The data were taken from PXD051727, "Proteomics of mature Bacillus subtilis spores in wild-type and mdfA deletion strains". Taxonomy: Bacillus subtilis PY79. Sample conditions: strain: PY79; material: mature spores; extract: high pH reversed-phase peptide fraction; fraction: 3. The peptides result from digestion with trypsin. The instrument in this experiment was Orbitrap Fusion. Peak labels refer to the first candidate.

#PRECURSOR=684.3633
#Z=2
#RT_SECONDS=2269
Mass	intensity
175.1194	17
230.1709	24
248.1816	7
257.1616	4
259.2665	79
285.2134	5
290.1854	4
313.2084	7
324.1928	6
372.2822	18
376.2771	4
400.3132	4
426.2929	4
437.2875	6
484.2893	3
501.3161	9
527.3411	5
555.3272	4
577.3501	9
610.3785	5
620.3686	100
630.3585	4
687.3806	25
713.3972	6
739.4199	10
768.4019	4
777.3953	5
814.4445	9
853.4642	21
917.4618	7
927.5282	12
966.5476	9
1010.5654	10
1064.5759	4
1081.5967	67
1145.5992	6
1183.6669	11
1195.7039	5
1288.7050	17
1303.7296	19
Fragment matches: 175.1194 y1, 230.1709 intact tag, 257.1616 y2-NH3, 426.2929 b2-CH4SO, 484.2893 y4-NH3, 501.3161 y4, 527.3411 b3-CH4SO, 630.3585 y5, 713.3972 y6-CH4SO, 777.3953 y6, 814.4445 y7-CH4SO, 917.4618 b6-CH4SO, 927.5282 y8-CH4SO
Top candidate: [TMT6plex]-M[Oxidation]ITM[Oxidation]ENIVR
Estimated probability: 0.90
Modifications: a TMT 6/10/11-plex tag on the N-terminus, oxidation on M1 and oxidation on M4
Formula: C54[13C]4H103N14[15N]O18S2
Theoretical neutral mass: 1366.7151 Da
Precursor error: -2.3 ppm
Backbone bonds with an ion: 4 of 8
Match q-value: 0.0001
Protein: Peptide deformylase 2 (defB, Q45495)
Protein positions: 1-9
Observed mass: 1366.712 Da
Order not fixed by the main ion series: M1-T3, N6-V8